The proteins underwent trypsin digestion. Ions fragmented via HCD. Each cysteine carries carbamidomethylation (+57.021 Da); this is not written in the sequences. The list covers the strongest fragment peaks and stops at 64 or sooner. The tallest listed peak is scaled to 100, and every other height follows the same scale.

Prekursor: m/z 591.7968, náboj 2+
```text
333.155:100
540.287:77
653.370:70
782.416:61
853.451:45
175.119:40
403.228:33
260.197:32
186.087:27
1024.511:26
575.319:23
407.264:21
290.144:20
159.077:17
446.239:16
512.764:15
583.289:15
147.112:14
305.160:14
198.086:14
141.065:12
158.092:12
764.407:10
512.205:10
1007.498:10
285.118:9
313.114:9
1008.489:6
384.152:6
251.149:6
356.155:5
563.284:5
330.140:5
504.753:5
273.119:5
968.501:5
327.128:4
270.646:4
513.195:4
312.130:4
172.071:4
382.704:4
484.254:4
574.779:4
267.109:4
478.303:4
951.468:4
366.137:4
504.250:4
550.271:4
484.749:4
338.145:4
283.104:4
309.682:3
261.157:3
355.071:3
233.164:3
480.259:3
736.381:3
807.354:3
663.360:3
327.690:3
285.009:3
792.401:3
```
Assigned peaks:
y(1)	175.119
y(2)	290.144
y(3)	403.228
y(4)	540.287
y(5)	653.370
y(6)	782.416
y(7)	853.451
y(8)^2	484.254
y(9)	1024.511
y(9)^2	512.764
y(10)^2	563.284
b(2)	159.077
b(4)	330.140
y(1)-NH3	158.092
y(2)-NH3	273.119
y(6)-H2O	764.407
y(6)-H2O^2	382.704
y(9)-NH3	1007.498
y(9)-NH3^2	504.250
b(2)-H2O	141.065
b(3)-H2O	198.086
b(4)-H2O	312.130
b(4)-NH3	313.114
b(5)-NH3	384.152
b(6)-H2O	512.205
b(6)-NH3	513.195
precursor-NH3^2	583.289
internal GN	172.071
internal NA	186.087
internal IH	251.149
y(9)-NH3^2 iso1	504.753
Assignment: GTGNAEIHLDR
Probability: 99%
Formula: C48H79N17O18 | Calculated mass: 1181.5789 Da | Mass error: +0.1 ppm | Explained intensity: 64% | Precursor neutral mass: 1181.579 Da | Residues the ladder does not order: none